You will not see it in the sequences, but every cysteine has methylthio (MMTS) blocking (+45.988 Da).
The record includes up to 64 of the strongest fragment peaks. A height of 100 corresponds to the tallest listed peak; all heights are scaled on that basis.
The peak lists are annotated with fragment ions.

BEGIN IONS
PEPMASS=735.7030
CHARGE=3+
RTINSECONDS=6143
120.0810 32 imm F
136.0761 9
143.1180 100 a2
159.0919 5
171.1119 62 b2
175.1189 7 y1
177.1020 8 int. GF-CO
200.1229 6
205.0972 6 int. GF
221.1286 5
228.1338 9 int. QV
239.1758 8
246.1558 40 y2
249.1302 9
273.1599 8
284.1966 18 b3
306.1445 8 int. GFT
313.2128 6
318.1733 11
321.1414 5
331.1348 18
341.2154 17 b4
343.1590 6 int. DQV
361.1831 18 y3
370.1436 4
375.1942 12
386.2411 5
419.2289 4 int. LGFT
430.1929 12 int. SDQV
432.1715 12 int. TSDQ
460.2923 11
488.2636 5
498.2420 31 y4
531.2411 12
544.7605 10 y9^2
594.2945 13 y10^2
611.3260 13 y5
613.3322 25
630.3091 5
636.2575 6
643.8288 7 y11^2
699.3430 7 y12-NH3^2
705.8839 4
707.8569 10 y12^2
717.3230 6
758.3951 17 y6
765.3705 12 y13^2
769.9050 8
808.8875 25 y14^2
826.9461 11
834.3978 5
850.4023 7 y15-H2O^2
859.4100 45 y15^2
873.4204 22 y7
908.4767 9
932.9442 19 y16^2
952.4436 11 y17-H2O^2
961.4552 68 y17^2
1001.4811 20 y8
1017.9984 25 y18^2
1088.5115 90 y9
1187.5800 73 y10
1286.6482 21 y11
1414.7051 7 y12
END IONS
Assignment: GILGFTSDQVVSQDFLHDAR
ID confidence: secure
Precursor mass error: +0.4 ppm
Bonds covered: 18 of 19
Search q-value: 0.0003
Precursor neutral mass: 2204.087 Da

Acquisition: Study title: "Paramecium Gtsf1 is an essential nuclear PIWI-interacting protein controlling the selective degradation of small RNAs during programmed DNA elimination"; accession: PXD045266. Derived from Paramecium triaurelia. Enzyme used for proteolysis: trypsin. Recorded on LTQ Orbitrap Elite.